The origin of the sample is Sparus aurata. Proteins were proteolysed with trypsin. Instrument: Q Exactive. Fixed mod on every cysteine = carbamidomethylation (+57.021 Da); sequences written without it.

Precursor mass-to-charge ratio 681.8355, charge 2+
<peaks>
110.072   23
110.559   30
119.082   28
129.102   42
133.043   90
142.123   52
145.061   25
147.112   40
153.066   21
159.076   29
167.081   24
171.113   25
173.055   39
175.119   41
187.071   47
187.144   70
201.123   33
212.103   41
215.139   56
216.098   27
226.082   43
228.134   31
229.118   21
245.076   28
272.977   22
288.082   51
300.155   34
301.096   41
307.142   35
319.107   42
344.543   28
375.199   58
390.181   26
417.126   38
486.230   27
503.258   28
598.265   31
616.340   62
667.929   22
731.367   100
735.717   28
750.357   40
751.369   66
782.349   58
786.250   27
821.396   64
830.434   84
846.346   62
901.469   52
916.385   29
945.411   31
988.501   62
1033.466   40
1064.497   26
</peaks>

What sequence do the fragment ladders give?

With a charge of 2+, the precursor at m/z 681.8355 amounts to 1361.656 Da as a neutral molecule.

y ladder (C-terminus first), start = water + proton (19.018):
y1 147.112: +128.094 = K
y3 375.199: +228.087 = a gap that may be M + P, or N + N (this step gives no order)
y4 503.258: +128.059 = Q
y5 616.340: +113.082 = L/I
y6 731.367: +115.027 = D
y7 830.434: +99.067 = V
y8 901.469: +71.035 = A
y9 988.501: +87.032 = S
Difference between MH+ and the last y ion: 374.16 = an unresolved gap

Putting the steps together: <374.16>SAVDLQ<228.087>K. This is not a full sequence. Read L as L or I.

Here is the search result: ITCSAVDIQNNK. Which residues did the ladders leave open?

374.16: ITC(+57.02), 374.162 by calculation
228.087: NN, 228.086 by calculation
Peptide mass: 1361.661 Da (calculated).

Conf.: confident, 99%
Fragment ions: 731.367: y6 | 133.043: imm C(cam) | 830.434: y7 | 187.144: a2 | 616.340: y5 | 988.501: y9 | 375.199: y3 | 215.139: b2 | 901.469: y8 | 129.102: y1-H2O | 319.107: internal-CSA | 301.096: internal-CSA-H2O | 147.112: y1 | 503.258: y4 | 486.230: y4-NH3